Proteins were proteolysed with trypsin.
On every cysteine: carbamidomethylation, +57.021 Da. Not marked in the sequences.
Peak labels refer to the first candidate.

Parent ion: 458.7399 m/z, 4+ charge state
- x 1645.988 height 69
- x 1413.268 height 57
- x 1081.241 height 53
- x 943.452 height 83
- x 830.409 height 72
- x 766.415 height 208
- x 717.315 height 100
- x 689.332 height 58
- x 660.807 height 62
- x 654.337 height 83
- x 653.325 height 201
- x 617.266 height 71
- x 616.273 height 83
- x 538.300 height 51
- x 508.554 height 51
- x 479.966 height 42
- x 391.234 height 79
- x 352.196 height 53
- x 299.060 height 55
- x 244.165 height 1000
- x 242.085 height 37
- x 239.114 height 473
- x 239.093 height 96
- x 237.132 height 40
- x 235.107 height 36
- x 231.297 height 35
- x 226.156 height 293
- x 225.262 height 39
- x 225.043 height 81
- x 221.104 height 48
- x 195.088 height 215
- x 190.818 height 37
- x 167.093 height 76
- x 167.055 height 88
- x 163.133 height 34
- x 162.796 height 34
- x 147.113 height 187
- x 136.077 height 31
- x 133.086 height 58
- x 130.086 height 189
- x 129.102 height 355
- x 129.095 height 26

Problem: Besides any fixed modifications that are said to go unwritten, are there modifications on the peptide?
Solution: No, none to report.

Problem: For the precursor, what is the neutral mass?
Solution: Mass (neutral) 1830.930 Da, computed as (m/z − 1.00728) × 4.

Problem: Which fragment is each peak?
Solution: 129.10 y1-H2O, 130.09 y1-NH3, 147.11 y1, 221.10 int TH-H2O, 226.16 y2-H2O, 237.13 int HV, 239.11 int TH, 244.17 y2, 352.20 b3, 391.23 y3, 538.30 y4, 653.33 y5, 654.34 y5 iso1, 766.42 y6, 830.41 b7

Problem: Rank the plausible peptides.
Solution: ITHTTFEHVLDFFPK
Certainty: confident
Competing matches: none

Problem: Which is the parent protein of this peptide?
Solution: S-adenosylmethionine:tRNA ribosyltransferase-isomerase (queA, O25702, Helicobacter pylori), residues 41 to 55.